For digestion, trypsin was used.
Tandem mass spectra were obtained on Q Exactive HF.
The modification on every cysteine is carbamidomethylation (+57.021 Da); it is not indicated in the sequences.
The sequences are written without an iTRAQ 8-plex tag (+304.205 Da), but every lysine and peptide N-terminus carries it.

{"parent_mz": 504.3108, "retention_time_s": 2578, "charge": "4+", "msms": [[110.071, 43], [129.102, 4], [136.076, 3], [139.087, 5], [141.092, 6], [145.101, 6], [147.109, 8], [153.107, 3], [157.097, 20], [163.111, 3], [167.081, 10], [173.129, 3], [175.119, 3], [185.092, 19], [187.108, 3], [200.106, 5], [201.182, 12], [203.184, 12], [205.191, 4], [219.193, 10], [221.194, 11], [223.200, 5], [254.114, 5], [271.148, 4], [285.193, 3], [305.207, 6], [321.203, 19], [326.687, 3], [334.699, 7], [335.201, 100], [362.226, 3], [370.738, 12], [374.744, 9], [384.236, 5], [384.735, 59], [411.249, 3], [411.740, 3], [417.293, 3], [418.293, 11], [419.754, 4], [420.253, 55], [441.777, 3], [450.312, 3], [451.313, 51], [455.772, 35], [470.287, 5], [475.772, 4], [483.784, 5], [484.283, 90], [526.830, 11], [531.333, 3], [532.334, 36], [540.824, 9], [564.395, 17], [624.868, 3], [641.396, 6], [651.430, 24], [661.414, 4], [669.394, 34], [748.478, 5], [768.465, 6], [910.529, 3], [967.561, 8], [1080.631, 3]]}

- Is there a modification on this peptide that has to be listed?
  Nope.

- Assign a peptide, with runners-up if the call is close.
  LNHVAAGLVSPSLK
Conf.: very strong, 99%

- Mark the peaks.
  y1 451.31; y2 564.40; y3 651.43; y4 748.48; y4(2+) 374.74; b1 418.29; b2 532.33; b3 669.39; b3(2+) 335.20; b4 768.47; b4(2+) 384.74; b5(2+) 420.25; b6 910.53; b6(2+) 455.77; b7 967.56; b7(2+) 484.28; b8 1080.63; b8(2+) 540.82; b3-NH3(2+) 326.69; b5-H2O(2+) 411.25; b5-NH3(2+) 411.74; b7-NH3(2+) 475.77; b10-H2O(2+) 624.87; a3 641.40; internal-SP-CO 157.10; internal-SP-H2O 167.08; internal-SP 185.09; internal-VS 187.11; imm. H 110.07